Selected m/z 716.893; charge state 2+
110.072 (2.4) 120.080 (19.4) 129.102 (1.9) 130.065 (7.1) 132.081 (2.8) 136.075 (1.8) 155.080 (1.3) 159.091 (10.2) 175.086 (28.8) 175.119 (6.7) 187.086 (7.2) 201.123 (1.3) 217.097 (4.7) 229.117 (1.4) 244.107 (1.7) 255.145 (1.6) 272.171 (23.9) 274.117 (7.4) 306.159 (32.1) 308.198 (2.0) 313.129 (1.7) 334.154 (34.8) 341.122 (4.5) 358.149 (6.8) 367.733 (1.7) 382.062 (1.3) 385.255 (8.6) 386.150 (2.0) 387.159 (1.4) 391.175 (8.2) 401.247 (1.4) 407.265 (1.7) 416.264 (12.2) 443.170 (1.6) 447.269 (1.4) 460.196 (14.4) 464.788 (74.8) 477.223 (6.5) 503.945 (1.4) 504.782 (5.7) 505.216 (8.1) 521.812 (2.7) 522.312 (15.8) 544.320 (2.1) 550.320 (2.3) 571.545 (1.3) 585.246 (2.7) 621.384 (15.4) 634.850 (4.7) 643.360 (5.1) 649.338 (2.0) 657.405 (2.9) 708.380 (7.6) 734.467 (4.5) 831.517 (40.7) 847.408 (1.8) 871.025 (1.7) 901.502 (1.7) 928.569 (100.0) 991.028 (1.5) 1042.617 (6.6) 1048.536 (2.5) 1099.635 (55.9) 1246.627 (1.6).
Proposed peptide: FWGNPPIVHIPR (0.99)
Mods: none
Molecular formula: C70H101N19O14
Monoisotopic mass: 1431.7775 Da
Share of listed intensity explained: 83%
Bonds covered: 11 of 11
Taxon: Homo sapiens
Measured neutral mass: 1431.771 Da
Ions assigned:
m/z 110.072: imm. H
m/z 120.080: imm. F
m/z 159.091: imm. W
m/z 175.119: y1+
m/z 244.107: WG internal
m/z 255.145: y2-NH3+
m/z 272.171: y2+
m/z 306.159: a2+
m/z 308.198: PPI internal
m/z 334.154: b2+
m/z 358.149: WGN internal
m/z 367.733: y6++
m/z 385.255: y3+
m/z 391.175: b3+
m/z 407.265: PPIV internal
m/z 416.264: y7++
m/z 447.269: PIVH internal
m/z 464.788: y8++
m/z 477.223: a4+
m/z 505.216: b4+
m/z 521.812: y9++
m/z 522.312: y4+
m/z 544.320: PPIVH internal
m/z 550.320: y10++
m/z 585.246: b5-NH3+
m/z 621.384: y5+
m/z 634.850: y11-NH3++
m/z 643.360: y11++
m/z 657.405: PPIVHI internal
m/z 708.380: precursor-NH3++
m/z 734.467: y6+
m/z 831.517: y7+
m/z 928.569: y8+
m/z 1042.617: y9+
m/z 1048.536: b9+
m/z 1099.635: y10+

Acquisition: Source organism: Homo sapiens. The fragmentation method was HCD.